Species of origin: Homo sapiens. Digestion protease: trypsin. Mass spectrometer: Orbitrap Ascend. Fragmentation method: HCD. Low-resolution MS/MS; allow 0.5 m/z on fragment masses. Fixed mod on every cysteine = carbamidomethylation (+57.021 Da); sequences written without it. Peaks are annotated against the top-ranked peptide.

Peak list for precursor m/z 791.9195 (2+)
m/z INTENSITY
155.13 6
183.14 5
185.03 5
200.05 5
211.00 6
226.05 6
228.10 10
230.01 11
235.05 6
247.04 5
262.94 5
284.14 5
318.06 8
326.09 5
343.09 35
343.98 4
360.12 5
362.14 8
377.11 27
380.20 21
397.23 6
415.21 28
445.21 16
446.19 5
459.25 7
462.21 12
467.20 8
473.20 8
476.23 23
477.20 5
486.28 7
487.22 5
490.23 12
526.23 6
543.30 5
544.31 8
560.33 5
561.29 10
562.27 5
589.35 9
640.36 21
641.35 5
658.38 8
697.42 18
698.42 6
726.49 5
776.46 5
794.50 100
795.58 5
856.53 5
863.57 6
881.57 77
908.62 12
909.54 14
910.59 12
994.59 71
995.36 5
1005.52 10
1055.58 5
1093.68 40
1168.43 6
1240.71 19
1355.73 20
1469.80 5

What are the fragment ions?
155.13: y1
200.05: a2
211.00: b2-17
228.10: b2
326.09: b3-17
343.09: b3
397.23: y3-18
415.21: y3
462.21: a4
473.20: b4-17
490.23: b4
526.23: y4-17
543.30: y4
561.29: a5
589.35: b5
640.36: y5
641.35: y5 13C
697.42: y6
698.42: y6 13C
776.46: y7-18
794.50: y7
795.58: y7 13C
863.57: y8-18
881.57: y8
994.59: y9
1093.68: y10
1240.71: y11
1355.73: y12
1469.80: y13

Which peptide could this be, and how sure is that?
{"INDFVLSPGPQPYK[Label:13C(6)15N(2)]": "99%"}